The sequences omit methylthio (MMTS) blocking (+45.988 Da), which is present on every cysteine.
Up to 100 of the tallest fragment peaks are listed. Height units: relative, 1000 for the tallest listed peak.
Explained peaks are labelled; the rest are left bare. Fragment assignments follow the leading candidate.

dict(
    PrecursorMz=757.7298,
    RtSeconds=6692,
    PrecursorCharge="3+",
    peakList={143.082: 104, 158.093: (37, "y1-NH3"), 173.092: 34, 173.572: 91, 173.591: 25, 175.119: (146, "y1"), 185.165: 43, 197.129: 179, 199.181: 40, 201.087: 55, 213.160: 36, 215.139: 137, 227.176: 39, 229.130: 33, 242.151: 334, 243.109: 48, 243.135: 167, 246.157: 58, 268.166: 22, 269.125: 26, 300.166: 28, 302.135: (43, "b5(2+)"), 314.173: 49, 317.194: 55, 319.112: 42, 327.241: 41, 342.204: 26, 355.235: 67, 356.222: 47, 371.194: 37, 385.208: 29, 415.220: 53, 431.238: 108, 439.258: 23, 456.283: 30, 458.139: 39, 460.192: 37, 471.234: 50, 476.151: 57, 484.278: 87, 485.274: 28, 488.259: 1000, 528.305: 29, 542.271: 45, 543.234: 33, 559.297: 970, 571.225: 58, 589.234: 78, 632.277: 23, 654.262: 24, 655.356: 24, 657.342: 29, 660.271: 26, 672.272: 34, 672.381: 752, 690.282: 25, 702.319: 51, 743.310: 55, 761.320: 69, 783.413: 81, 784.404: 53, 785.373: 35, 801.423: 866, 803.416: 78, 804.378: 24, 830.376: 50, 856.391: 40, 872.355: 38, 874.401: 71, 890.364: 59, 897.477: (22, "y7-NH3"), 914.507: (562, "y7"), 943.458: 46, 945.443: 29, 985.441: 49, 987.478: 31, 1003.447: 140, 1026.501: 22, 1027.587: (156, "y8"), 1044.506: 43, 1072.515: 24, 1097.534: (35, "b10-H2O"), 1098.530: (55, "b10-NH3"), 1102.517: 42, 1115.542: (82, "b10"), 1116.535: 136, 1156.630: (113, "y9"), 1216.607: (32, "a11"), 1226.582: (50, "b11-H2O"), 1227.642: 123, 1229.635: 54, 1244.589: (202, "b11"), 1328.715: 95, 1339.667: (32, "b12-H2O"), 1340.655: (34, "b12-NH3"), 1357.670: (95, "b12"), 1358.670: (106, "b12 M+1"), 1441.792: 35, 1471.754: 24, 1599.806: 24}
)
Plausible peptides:
* DLCKPNSLVVEIPPFRNQR: 90%
Modifications: only the fixed ones
Elemental formula: C99H163N29O28S2
Monoisotopic mass: 2270.1664 Da
Error: +0.5 ppm
Source protein: Nuclear factor of activated T-cells, cytoplasmic 1 (Nfatc1, O88942)
Residues: 650-668
Observed mass: 2270.168 Da
Order not fixed by the main ion series: D1-P5, N6-V10, P13-Q18

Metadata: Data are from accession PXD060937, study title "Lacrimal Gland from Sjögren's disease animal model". The material is from Mus musculus. The sample: material: lacrimal gland; strain: NOR/LtJ (NOD-derived); health: Sjögren's disease model (dry eye); time: 38 weeks of age; extract: urea lysate, S-Trap tryptic digest. Digested with trypsin. The instrument was Orbitrap Fusion ETD, and the fragmentation method was HCD.